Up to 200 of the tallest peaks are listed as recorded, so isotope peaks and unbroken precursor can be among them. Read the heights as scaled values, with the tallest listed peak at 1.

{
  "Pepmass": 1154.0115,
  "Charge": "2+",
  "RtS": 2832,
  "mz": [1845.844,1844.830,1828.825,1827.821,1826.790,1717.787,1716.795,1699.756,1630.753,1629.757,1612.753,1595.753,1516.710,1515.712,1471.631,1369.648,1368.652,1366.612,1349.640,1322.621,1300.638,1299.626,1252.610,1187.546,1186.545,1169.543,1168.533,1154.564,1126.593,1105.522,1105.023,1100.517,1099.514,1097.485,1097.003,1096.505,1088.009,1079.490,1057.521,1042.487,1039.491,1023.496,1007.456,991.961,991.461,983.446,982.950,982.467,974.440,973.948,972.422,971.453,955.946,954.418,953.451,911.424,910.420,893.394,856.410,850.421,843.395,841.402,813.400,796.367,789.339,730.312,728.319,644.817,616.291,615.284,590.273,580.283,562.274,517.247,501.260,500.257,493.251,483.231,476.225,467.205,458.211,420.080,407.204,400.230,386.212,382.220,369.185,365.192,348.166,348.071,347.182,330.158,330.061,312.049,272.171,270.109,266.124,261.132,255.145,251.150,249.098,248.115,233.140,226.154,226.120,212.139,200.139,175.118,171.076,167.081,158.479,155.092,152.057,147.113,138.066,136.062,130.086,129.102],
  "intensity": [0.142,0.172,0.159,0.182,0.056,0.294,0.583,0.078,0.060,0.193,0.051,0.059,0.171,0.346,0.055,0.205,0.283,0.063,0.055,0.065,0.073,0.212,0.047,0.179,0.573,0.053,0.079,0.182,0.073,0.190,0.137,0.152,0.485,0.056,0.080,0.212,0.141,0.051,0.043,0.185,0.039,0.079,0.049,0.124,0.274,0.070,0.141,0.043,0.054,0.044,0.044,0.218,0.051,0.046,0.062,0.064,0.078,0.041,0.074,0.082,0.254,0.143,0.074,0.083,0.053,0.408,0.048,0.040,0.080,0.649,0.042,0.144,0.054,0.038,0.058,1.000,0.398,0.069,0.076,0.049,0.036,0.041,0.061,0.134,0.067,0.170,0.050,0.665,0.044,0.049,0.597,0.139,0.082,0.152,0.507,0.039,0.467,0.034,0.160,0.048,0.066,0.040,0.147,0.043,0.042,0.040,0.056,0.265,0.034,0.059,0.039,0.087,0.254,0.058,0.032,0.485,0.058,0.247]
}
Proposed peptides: {"NLHQSNFS[+79.9663]LSGAQIDDNNPR": "99%"}
Mods: phosphorylation on S8; Chemical formula: C92H144N31O37P; Calculated monoisotopic mass: 2306.0077 Da; Explained intensity: 67%; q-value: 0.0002; Species: Mus musculus; Measured neutral mass: 2306.008 Da
Marked peaks: y1 175.118; a2 200.139; int(LH) 251.150; y2-NH3 255.145; int(HQ) 266.124; y2 272.171; b3-H2O 347.182; b3-NH3 348.166; b3 365.192; y3-NH3 369.185; y3 386.212; b4-NH3 476.225; y4-NH3 483.231; b4 493.251; y4 500.257; y4 13C 501.260; b5-H2O 562.274; b5 580.283; y5 615.284; y5 13C 616.291; y6 730.312; a7 813.400; b7 841.402; y7 843.395; b8-H3PO4 910.420; b8-H3PO4 13C 911.424; y8-H2O 953.451; y8-NH3 954.418; y8 971.453; y18-H3PO4^2+ 991.461; y18-H3PO4^2+ 13C 991.961; b9-H3PO4 1023.496; y9 1042.487; y10 1099.514; y10 13C 1100.517; precursor-H3PO4^2+ 1105.023; precursor-H3PO4^2+ 13C 1105.522; y11-H2O 1168.533; y11-H2O 13C 1169.543; y11 1186.545; y11 13C 1187.546; y12 1299.626; y12 13C 1300.638; y13-H3PO4 1368.652; y13-H3PO4 13C 1369.648; y14-H3PO4 1515.712; y14-H3PO4 13C 1516.710; y15-H3PO4 1629.757; y15-H3PO4 13C 1630.753; y16-H3PO4 1716.795; y16-H3PO4 13C 1717.787

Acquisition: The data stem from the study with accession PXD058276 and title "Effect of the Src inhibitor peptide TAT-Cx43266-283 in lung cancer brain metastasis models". This sample is of Mus musculus origin. The sample: extract: phosphopeptides (titanium dioxide enrichment). Cleaved with trypsin. The instrument used was Q Exactive.